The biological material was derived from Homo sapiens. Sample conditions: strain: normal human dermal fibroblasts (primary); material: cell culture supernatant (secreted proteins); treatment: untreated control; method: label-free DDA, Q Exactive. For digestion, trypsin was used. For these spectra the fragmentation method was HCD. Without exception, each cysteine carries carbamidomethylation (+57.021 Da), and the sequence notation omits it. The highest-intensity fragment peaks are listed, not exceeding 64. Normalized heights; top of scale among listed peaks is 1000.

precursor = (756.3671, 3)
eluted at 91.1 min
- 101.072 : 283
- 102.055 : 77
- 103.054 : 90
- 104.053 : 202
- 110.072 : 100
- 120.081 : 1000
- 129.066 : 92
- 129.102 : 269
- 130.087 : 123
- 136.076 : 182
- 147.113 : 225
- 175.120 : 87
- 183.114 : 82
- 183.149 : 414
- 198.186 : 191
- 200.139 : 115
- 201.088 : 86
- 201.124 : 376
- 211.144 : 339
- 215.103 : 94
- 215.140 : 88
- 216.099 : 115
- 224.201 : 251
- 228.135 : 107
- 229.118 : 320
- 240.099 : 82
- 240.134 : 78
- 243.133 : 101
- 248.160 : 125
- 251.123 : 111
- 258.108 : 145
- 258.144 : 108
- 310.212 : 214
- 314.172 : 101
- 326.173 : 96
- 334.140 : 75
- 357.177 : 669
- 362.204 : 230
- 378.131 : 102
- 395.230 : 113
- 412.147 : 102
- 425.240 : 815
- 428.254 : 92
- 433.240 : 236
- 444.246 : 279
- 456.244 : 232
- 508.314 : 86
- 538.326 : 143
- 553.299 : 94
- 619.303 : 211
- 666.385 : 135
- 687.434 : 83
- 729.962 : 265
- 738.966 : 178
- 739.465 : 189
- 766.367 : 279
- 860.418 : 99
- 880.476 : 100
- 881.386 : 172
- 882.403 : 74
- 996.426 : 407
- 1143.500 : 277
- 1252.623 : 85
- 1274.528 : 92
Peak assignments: 147.113 is y1 +K | 362.204 is y3 +SQ | 433.240 is y4 +A | 619.303 is y6 +GE | 766.367 is y7 +F | 881.386 is y8 +D | 996.426 is y9 +N(deam) | 1143.500 is y10 +F | 1274.528 is y11 +M | 229.118 is b2 +VE | 357.177 is b3 +Q | 456.244 is b4 +V | 553.299 is b5 +P | 666.385 is b6 +I | 880.476 is b8 +VD | 129.102 is y1-18 | 130.087 is y1-17 | 258.144 is y2-17 | 201.124 is a2 | 183.149 is PI-28 internal | 200.139 is QV-28 internal | 201.088 is EA internal | 211.144 is PI internal | 215.103 is VD internal | 216.099 is SQ internal | 228.135 is QV internal | 240.099 is EQ-18 internal | 258.108 is EQ internal | 310.212 is VPI internal | 334.140 is FGE internal | 378.131 is FN(deam)D internal | 425.240 is PIVD internal | 538.326 is PIVDI internal | 101.072 is immonium Q | 102.055 is immonium E | 104.053 is immonium M | 120.081 is immonium F
Top hit: VEQVPIVDIMFN(deam)DFGEASQK
P(correct): 0.99
Elemental formula: C101H155N23O34S | Calculated mass: 2266.0828 Da | Precursor error: -1.4 ppm | Share of listed intensity explained: 72% | Taxon: Homo sapiens | Measured neutral mass: 2266.079 Da | Residues whose order the peaks leave open: V1-E2, V7-D8, G15-E16, S18-Q19